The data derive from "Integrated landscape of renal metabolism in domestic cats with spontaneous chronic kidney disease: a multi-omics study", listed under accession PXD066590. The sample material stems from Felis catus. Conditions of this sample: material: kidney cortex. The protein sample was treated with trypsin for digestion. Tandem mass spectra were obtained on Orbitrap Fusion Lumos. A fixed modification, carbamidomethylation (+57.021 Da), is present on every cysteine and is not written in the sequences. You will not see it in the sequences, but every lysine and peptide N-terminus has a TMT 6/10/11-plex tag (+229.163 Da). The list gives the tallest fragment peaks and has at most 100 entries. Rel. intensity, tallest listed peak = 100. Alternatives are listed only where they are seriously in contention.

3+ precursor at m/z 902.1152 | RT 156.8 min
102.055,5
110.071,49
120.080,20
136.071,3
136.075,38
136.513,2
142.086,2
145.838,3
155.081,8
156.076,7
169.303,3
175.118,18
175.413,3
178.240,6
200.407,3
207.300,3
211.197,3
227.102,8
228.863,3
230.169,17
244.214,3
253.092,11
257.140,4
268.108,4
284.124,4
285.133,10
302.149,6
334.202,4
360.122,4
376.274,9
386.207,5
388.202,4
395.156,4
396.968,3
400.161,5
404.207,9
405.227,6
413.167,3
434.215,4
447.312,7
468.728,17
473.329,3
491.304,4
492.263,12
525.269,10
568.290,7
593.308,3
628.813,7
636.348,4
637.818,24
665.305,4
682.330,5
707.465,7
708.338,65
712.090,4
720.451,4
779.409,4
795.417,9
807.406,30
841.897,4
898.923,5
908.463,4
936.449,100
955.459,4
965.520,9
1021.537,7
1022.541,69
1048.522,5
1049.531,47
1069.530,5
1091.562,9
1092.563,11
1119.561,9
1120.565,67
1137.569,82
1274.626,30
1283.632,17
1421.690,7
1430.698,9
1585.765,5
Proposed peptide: FDTDVELAYFHN(+0.98)GGILNYMVR (99%)
Mods: deamidation on N12 | Formula: C121[13C]4H183N28[15N]O36S | Monoisotopic mass: 2703.3206 Da | Error: +1.2 ppm | Explained intensity: 77% | Bonds covered: 18 of 20 | Protein: Iron-responsive element-binding protein 1 (ACO1, A0ABI7X6T6) | Location: 898-918 | Taxon: Felis catus | Precursor neutral mass: 2703.324 Da | Stretches of unproven order: F1-D2, M19-V20
Interpreted peaks: 936.449 b6 | 1137.569 y10 | 1022.541 y9 | 1120.565 b8 | 708.338 b4 | 110.071 imm(H) | 1049.531 b7 | 136.075 imm(Y) | 1274.626 y11 | 807.406 b5 | 637.818 y11(2+) | 120.080 imm(F) | 175.118 y1 | 230.169 whole tag | 1283.632 b9 | 492.263 b2 | 253.092 int. HN(+0.98) | 285.133 int. FH | 1430.698 b10 | 965.520 y8 | 795.417 y6 | 1421.690 y12 | 1021.537 a7 | 568.290 y4 | 405.227 y3 | 400.161 int. FHN(+0.98) | 102.055 imm(E) | 682.330 y5 | 898.923 b14(2+) | 665.305 y5-17 | 257.140 int. FH-28 | 841.897 b12(2+) | 779.409 a5 | 955.459 b15(2+) | 388.202 y3-17 | 593.308 b3